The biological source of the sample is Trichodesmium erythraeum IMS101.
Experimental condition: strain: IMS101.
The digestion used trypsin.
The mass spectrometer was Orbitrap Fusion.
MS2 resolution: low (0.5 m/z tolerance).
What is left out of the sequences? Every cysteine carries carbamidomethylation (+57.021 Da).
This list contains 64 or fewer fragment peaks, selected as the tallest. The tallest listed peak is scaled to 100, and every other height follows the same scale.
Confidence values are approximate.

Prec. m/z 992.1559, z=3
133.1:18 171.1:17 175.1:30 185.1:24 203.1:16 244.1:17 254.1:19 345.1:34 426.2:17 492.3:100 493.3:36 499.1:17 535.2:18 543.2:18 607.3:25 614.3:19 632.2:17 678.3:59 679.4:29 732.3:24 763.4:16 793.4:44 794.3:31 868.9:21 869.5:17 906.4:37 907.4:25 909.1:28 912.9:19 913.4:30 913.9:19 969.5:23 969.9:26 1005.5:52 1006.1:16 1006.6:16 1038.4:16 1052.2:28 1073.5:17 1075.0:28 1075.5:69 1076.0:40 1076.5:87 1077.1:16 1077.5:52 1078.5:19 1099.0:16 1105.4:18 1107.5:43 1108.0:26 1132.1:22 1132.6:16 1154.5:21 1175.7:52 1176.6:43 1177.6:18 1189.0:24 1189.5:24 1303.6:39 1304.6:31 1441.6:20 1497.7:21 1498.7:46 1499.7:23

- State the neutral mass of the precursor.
  2973.446 Da = 3 × (m/z − 1.00728).

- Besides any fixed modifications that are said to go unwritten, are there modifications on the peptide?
  Affirmative: oxidation on M9.

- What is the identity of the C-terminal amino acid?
  Arginine, i.e. R.

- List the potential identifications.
  1. TTCTANLGM[Oxidation]ALAQQGHQVAVIDADFGLR (prob. 0.99)

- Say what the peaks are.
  {"175.1": "y1", "185.1": "b2-H2O", "203.1": "b2", "345.1": "y3", "492.3": "y4", "493.3": "y4 M+1", "535.2": "b5", "607.3": "y5", "632.2": "b6-NH3", "678.3": "y6", "679.4": "y6 M+1", "793.4": "y7", "906.4": "y8", "907.4": "y8 M+1", "913.4": "y17 2+", "969.9": "y18 2+", "1005.5": "y9", "1076.5": "y10", "1107.5": "y21 2+", "1132.6": "b11-H2O", "1154.5": "y22-H2O 2+", "1175.7": "y11", "1176.6": "y11 M+1", "1303.6": "y12", "1304.6": "y12 M+1", "1497.7": "y14"}

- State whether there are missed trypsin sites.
  Zero missed sites.

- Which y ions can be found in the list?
  y1, y3, y4, y5, y6, y7, y8, y9, y10, y11, y12, y14, y17, y18 and y21.

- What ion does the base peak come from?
  Identity of m/z 492.3: y4 - the last 4 residues (FGLR), charge 1+.

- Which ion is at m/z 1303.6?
  For m/z 1303.6, the assignment is y12: the last 12 residues (QVAVIDADFGLR), charge 1+.